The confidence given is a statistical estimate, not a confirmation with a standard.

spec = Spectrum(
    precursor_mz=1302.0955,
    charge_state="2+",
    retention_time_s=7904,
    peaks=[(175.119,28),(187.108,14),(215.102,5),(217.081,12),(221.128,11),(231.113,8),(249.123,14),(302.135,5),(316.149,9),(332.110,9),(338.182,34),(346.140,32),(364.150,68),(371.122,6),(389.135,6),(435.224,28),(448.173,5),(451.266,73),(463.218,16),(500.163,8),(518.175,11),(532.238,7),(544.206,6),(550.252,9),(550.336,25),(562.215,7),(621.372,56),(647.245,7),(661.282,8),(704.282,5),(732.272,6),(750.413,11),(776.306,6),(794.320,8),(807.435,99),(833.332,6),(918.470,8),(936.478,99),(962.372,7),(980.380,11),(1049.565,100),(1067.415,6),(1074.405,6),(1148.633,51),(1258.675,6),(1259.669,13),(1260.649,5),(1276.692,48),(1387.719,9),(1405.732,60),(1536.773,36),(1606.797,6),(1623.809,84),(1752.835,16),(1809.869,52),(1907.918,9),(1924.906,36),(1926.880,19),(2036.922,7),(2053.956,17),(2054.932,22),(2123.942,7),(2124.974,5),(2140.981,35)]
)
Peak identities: {"y1 +R": 175.119, "y2 +Y": 338.182, "y3 +L": 451.266, "y4 +V": 550.336, "y5 +A": 621.372, "y6 +E": 750.413, "y7 +G": 807.435, "y8 +E": 936.478, "y9 +I": 1049.565, "y10 +V": 1148.633, "y11 +Q": 1276.692, "y12 +E": 1405.732, "y13 +M": 1536.773, "y14 +S": 1623.809, "y15 +E": 1752.835, "y16 +G": 1809.869, "y17 +D": 1924.906, "y18 +E": 2053.956, "y19 +S": 2140.981, "b2 +FT": 249.123, "b3 +D": 364.150, "b4 +V": 463.218, "b5 +S": 550.252, "b7 +ED": 794.320, "b9 +GE": 980.380, "b10 +S": 1067.415, "y8-18": 918.470, "y11-18": 1258.675, "y11-17": 1259.669, "y12-18": 1387.719, "y14-17": 1606.797, "y18-17": 2036.922, "y19-17": 2123.942, "b2-18": 231.113, "b3-18": 346.140, "b5-18": 532.238, "b6-18": 661.282, "b7-18": 776.306, "b8-18": 833.332, "b9-18": 962.372, "a2": 221.128, "a4": 435.224, "int VS": 187.108, "int DV": 215.102, "int TD": 217.081, "int DVS": 302.135, "int TDV": 316.149, "int SED": 332.110}
Proposed peptides:
1) FTDVSEDGESMEQVIEGEAVLYR (prob. 99%)
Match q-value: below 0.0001
Organism: Bdellovibrio bacteriovorus
Precursor neutral mass: 2602.176 Da
Residues whose order the peaks leave open: F1-T2

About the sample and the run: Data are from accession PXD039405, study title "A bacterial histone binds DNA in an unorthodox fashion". Conditions of this sample: organism: Bdellovibrio bacteriovorus; material: cells; extract: whole cell extract; method: Q Exactive, HCD, 120 min gradient. enzyme=trypsin. Fragmentation method: HCD.